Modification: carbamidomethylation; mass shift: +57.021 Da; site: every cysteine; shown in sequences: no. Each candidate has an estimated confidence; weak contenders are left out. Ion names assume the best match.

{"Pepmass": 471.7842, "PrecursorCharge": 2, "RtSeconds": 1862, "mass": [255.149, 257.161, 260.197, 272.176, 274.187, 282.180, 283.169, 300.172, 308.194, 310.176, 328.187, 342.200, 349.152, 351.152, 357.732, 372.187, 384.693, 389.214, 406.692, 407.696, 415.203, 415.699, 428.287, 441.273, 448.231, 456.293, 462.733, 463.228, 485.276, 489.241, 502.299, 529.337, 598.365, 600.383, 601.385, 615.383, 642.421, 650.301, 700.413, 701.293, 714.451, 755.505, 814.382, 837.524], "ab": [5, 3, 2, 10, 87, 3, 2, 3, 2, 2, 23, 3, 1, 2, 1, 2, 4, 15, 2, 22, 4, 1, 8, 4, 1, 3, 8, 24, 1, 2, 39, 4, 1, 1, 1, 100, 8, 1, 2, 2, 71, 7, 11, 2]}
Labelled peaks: 274.187 -> y2, 389.214 -> y3, 502.299 -> y4, 615.383 -> y5, 308.194 -> y5++, 714.451 -> y6, 357.732 -> y6++, 328.187 -> b3, 441.273 -> b4, 257.161 -> y2-NH3, 372.187 -> y3-NH3, 485.276 -> y4-NH3, 310.176 -> b3-H2O, 342.200 -> int LLD
Call: DLVLLDVR 0.95
Modifications: none | Formula: C42H75N11O13 | Precursor error: -0.8 ppm | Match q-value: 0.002 | Neutral mass: 941.554 Da | Residues whose order the peaks leave open: D1-L2, V7-R8

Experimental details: The analysed material came from Myxococcus xanthus DK 1622. Sample details: strain: DK1622 background; material: cells. The enzyme used for digestion was trypsin. Precursors were fragmented using HCD; instrument: Orbitrap Exploris 480.